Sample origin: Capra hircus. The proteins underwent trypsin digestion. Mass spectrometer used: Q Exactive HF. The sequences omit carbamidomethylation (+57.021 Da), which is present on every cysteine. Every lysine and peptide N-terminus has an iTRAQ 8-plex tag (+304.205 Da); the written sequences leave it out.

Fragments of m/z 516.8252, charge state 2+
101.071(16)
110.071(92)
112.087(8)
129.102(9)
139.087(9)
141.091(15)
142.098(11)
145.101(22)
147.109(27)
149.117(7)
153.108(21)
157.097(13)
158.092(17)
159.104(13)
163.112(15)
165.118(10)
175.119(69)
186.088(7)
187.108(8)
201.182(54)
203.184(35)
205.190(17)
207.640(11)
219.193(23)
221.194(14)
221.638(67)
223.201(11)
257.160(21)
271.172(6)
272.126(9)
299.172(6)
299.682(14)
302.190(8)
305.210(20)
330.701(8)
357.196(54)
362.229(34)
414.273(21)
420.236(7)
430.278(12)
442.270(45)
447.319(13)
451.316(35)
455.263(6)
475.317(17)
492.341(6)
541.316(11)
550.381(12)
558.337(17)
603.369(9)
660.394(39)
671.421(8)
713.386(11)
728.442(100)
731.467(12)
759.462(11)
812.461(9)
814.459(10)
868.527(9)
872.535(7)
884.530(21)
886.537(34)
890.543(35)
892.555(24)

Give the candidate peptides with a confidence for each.
GIQGVVR
P(correct): 0.95

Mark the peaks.
175.119  y1
660.394  b4
362.229  b1
257.160  y2-NH3
305.210  intact tag
475.317  b2
158.092  y1-NH3
558.337  y5
101.071  immonium Q
447.319  a2
731.467  a5
430.278  y4
759.462  b5
541.316  y5-NH3
603.369  b3
671.421  y6
112.087  immonium R-NH3
299.172  int. IQG

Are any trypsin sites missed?
The peptide contains none.

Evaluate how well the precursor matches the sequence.
The theoretical m/z is 516.8270, which gives an error of -3.5 ppm.